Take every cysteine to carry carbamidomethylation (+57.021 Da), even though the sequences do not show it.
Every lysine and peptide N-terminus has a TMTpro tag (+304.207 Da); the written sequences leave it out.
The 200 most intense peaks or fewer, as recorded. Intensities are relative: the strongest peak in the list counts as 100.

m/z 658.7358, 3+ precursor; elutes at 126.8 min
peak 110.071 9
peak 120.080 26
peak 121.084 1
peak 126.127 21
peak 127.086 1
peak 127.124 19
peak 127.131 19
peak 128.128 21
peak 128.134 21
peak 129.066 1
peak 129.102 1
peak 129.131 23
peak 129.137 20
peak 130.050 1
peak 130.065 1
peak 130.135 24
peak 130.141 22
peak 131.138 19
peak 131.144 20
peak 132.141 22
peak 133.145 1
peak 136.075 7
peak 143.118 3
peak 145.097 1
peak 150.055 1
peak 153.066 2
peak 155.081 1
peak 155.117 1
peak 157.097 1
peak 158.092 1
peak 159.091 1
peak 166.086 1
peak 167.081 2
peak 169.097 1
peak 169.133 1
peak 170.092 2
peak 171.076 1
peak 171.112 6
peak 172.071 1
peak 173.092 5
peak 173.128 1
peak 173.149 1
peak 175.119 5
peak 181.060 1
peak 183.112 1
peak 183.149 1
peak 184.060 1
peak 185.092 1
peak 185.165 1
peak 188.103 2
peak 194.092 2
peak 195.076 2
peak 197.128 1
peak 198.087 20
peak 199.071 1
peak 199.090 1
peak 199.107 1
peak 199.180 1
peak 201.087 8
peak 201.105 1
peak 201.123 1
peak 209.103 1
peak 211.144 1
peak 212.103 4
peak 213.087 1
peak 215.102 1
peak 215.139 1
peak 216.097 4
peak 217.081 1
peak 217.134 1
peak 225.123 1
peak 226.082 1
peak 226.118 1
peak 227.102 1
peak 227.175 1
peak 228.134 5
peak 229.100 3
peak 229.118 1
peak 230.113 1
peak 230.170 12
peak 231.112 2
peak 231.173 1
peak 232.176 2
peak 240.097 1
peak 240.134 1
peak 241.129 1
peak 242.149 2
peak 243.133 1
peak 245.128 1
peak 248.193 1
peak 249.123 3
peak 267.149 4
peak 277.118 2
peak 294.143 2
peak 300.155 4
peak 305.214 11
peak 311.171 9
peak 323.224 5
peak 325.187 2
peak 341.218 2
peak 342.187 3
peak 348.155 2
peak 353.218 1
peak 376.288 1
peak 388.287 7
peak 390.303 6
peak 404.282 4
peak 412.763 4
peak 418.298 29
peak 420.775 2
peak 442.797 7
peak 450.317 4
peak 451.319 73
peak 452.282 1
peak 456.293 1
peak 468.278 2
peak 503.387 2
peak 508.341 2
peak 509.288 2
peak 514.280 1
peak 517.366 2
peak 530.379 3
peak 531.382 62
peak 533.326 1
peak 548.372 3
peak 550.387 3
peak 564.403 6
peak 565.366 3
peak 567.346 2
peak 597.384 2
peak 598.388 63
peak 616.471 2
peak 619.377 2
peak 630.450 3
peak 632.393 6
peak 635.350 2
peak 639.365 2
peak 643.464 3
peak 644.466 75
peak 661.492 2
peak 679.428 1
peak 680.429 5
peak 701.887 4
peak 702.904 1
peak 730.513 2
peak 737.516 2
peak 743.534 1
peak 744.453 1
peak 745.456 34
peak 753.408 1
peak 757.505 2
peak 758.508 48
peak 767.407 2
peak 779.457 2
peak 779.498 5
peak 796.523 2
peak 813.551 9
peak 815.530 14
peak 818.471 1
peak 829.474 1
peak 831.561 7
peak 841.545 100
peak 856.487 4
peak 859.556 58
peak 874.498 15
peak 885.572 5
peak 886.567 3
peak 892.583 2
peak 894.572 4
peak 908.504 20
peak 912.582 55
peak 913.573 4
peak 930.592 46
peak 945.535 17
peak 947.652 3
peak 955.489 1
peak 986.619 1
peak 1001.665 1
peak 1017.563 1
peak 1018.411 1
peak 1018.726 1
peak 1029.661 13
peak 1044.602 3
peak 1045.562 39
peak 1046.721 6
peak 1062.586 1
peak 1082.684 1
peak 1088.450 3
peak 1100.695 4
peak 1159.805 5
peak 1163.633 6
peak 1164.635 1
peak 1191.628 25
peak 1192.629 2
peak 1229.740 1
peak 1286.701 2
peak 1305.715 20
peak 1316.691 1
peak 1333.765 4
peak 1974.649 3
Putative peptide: IILNTAVAEFFK - 0.99
Mods: only the fixed ones; Molecular formula: C82[13C]14H154N16[15N]4O23; Theoretical neutral mass: 1973.1847 Da; Error: +0.5 ppm; Explained intensity: 72%; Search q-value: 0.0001; Species: Mus musculus; Observed mass: 1973.186 Da
Peaks accounted for:
m/z 841.545: b5-H2O
m/z 644.466: b3
m/z 451.319: y1
m/z 598.388: y2
m/z 531.382: b2
m/z 859.556: b5
m/z 912.582: b6-H2O
m/z 758.508: b4
m/z 930.592: b6
m/z 745.456: y3
m/z 418.298: b1
m/z 120.080: Imm-F
m/z 130.135: reporter ion
m/z 129.131: reporter ion
m/z 130.141: reporter ion
m/z 132.141: reporter ion
m/z 128.134: reporter ion
m/z 126.127: reporter ion
m/z 128.128: reporter ion
m/z 129.137: reporter ion
m/z 131.144: reporter ion
m/z 198.087: NT-H2O internal
m/z 127.131: reporter ion
m/z 131.138: reporter ion
m/z 127.124: reporter ion
m/z 945.535: y5
m/z 874.498: y4
m/z 1029.661: b7
m/z 305.214: whole tag
m/z 201.087: AE internal
m/z 831.561: a5
m/z 171.112: AV internal
m/z 390.303: a1
m/z 228.134: LN internal
m/z 173.092: TA internal
m/z 856.487: y4-H2O
m/z 216.097: NT internal
m/z 913.573: b6-NH3
m/z 1100.695: b8
m/z 300.155: VAE internal
m/z 249.123: EF-CO internal
m/z 143.118: AV-CO internal
m/z 1044.602: y6
m/z 277.118: EF internal
m/z 616.471: a3
m/z 341.218: ILN internal
m/z 348.155: AEF internal
m/z 242.149: AVA internal
m/z 188.103: NT-CO internal
m/z 503.387: a2
m/z 730.513: a4
m/z 155.081: TA-H2O internal
m/z 1001.665: a7
m/z 1229.740: b9
m/z 199.180: IL-CO internal
m/z 121.084: Imm-F 13C
m/z 199.090: NT-H2O internal 13C
m/z 145.097: TA-CO internal
m/z 1082.684: b8-H2O
m/z 227.175: IL internal
m/z 133.145: reporter ion

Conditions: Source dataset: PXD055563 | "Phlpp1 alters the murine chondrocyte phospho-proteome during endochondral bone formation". Origin (species): Mus musculus. Proteins were cut into peptides with trypsin. Measurements were performed with Orbitrap Fusion Lumos as the instrument.